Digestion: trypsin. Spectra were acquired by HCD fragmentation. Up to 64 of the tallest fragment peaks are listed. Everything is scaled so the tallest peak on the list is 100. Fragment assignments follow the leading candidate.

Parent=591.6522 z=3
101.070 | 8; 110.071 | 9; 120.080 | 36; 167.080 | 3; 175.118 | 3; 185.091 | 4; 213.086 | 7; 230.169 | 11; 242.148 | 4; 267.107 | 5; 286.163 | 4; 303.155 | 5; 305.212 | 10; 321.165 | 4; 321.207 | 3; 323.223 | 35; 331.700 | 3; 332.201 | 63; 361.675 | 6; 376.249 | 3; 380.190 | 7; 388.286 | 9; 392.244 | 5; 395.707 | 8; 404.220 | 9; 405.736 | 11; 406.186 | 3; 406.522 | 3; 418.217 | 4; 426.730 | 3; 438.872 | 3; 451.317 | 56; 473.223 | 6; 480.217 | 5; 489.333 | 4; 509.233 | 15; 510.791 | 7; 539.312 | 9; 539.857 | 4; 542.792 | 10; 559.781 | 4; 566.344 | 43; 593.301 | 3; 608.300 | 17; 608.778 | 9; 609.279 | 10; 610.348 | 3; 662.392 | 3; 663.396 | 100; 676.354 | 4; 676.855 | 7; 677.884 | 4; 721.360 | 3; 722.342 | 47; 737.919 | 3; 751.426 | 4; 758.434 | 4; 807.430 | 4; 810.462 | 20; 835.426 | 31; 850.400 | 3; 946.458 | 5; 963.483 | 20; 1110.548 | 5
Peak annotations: 451.317: y1 +K(tmtpro), 566.344: y2 +D, 663.396: y3 +P, 332.201: y3^2+, 810.462: y4 +F, 405.736: y4^2+, 380.190: b3 +LEH, 509.233: b4 +E, 608.300: b5 +V, 722.342: b6 +N, 361.675: b6^2+, 835.426: b7 +I, 418.217: b7^2+, 963.483: b8 +Q, 1110.548: b9 +F, 946.458: b8-NH3, 807.430: a7, 185.091: int(PD-CO), 213.086: int(PD), 242.148: int(IQ), 267.107: int(EH), 480.217: int(HEVN), 101.070: Q immonium, 110.071: H immonium, 120.080: F immonium, 305.212: cleaved tag
Rank 1: LEHEVNIQFPDK(tmtpro)
Confidence in the match: 0.99
Modified residues: a TMTpro tag on K12
Formula: C74[13C]7H126N18[15N]2O24
Intensity explained: 71%
Backbone bonds with an ion: 9 of 11
Observed mass: 1771.935 Da
Order not fixed by the main ion series: L1-H3